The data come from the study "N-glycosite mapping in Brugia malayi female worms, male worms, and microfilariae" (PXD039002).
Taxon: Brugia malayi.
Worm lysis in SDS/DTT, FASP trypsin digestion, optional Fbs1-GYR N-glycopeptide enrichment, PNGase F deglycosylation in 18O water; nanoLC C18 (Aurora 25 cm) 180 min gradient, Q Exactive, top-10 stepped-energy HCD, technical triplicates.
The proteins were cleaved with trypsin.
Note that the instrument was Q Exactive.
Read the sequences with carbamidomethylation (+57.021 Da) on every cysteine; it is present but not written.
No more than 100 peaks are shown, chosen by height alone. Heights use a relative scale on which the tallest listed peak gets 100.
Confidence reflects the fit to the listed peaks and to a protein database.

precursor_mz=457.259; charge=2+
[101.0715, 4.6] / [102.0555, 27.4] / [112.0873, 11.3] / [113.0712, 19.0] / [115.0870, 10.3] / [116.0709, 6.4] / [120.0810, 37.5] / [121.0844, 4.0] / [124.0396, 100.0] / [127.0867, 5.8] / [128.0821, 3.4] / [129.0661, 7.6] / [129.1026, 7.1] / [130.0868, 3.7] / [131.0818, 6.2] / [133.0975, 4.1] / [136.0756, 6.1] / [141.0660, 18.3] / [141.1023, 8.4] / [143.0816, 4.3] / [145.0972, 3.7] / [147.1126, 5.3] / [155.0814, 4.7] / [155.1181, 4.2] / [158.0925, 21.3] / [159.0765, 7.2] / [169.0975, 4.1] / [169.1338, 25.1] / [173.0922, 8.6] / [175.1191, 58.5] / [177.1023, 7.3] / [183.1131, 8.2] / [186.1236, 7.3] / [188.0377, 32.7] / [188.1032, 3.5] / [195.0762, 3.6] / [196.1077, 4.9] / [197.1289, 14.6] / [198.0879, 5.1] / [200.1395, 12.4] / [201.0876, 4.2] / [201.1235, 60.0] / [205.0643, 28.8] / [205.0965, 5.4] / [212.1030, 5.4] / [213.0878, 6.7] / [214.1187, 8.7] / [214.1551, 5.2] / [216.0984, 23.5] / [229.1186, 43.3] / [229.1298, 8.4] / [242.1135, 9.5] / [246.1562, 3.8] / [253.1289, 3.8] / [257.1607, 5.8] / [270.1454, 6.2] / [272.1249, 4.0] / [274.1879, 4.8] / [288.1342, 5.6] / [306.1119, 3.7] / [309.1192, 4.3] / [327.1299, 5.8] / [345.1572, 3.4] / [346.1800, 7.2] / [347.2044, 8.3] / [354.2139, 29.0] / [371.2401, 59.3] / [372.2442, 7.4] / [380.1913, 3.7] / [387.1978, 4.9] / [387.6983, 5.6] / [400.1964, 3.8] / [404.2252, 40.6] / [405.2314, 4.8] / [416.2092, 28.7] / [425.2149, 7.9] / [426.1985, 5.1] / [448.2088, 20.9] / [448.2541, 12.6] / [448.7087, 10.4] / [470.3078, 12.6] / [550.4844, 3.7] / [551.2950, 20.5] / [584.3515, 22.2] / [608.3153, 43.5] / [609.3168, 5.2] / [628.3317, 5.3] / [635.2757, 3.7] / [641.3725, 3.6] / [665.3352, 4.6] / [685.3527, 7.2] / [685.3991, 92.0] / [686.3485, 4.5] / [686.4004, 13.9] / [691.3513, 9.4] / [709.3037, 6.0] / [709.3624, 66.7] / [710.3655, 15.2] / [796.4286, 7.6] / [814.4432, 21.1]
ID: VETNVPVR
Assignment confidence: near certain
Modifications: none
Elemental formula: C39H68N12O13
Theoretical neutral mass: 912.5029 Da
Explained intensity: 36%
Measured neutral mass: 912.503 Da
Order not shown by the fragments: none
Identified fragments: 175.1191 is y1 | 274.1879 is y2 | 371.2401 is y3 | 470.3078 is y4 | 584.3515 is y5 | 685.3991 is y6 | 814.4432 is y7 | 229.1186 is b2 | 158.0925 is y1-NH3 | 257.1607 is y2-NH3 | 354.2139 is y3-NH3 | 796.4286 is y7-H2O | 426.1985 is b4-H2O | 201.1235 is a2 | 448.2541 is p-H2O++ | 102.0555 is immonium E | 112.0873 is immonium R-NH3 | 372.2442 is y3 isotope | 686.4004 is y6 isotope
Probable second peptide in the scan: GM(ox)TGFGTAR (2+), giving 205.0643 is b2 | 246.1562 is y2 | 306.1119 is b3 | 347.2044 is y3 | 404.2252 is y4 | 551.2950 is y5 | 608.3153 is y6 | 709.3624 is y7